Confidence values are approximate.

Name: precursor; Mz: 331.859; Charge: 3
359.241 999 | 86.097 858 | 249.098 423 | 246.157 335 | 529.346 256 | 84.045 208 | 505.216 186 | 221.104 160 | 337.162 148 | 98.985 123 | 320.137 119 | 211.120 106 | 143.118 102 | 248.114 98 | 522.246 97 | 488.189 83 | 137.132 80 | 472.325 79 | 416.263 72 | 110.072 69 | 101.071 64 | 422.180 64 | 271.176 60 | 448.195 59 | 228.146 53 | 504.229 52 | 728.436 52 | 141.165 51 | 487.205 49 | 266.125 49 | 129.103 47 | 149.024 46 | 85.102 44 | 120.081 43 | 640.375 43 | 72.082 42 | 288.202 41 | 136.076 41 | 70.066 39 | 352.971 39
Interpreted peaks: y2 +RL (288.202), y3 +A (359.241), y4 +I (472.325), y5 +G (529.346), y7 +AQ (728.436), b2 +QH (266.125), b3 +A (337.162), b5 +QG (522.246), y2-NH3 (271.176), y6-NH3 (640.375), b2-H2O (248.114), b2-NH3 (249.098), b3-NH3 (320.137), b4-NH3 (448.195), b5-H2O (504.229), b5-NH3 (505.216), a1 (101.071), int. AR (228.146), Imm-Q-NH3 (84.045), Imm-L/I (86.097), Imm-H (110.072)
Sequences that fit:
1. QHAQGIARL 99%
Modified residues: none | Formula: C42H72N16O12 | Calculated mass: 992.5516 Da | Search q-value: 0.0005 | Protein: Melanocyte-stimulating hormone receptor (MC1R, Q01726) | Location: 216-224 | Precursor neutral mass: 992.555 Da

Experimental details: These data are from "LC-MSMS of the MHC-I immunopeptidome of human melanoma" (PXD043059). The sample was obtained from Homo sapiens. Sample conditions: extract: MHC class I immunoprecipitated peptides. Data were acquired on peptides that had not been treated with a protease. MS/MS acquired on orbitrap.